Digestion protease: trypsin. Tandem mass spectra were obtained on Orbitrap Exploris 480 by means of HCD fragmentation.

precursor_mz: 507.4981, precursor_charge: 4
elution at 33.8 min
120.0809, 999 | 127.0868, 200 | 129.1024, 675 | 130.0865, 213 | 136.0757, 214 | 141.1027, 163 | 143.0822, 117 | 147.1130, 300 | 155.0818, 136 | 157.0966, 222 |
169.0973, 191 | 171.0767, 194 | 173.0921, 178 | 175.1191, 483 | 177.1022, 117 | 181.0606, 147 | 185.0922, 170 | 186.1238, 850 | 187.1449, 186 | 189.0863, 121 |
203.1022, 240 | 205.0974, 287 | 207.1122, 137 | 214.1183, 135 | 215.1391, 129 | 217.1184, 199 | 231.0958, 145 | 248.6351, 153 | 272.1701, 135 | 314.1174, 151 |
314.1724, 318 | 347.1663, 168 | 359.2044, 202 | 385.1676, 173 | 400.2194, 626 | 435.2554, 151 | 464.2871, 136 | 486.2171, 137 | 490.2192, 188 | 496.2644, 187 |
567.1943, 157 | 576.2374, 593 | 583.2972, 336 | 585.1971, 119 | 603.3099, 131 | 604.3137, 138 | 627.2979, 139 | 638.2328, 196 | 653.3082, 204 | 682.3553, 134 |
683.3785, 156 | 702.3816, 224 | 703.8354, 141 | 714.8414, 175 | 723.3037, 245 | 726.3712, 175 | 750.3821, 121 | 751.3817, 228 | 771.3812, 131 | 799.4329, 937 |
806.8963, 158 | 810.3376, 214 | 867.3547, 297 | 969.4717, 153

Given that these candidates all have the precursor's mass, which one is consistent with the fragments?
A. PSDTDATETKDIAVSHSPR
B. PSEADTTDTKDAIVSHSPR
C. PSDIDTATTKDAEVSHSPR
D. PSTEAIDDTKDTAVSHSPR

D (PSTEAIDDTKDTAVSHSPR). b and y ions matched: 8 for A, 9 for B, 9 for C and 13 for D.

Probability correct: 99%
Peak assignments: a(2) at 157.0966, y(1) at 175.1191, b(2) at 185.0922, y(4)++ at 248.6351, y(2) at 272.1701, y(3) at 359.2044, b(5) at 486.2171, y(4) at 496.2644, y(5) at 583.2972, y(6) at 682.3553, y(13)++ at 714.8414, y(14)++ at 771.3812, y(15)++ at 806.8963, y(9) at 969.4717
Apparently also in the isolation window: FGSFGGDGDR/2 at m/z 507.72, with b(2) at 205.0974, y(3) at 347.1663, y(6) at 576.2374, y(7) at 723.3037, y(8) at 810.3376, y(9) at 867.3547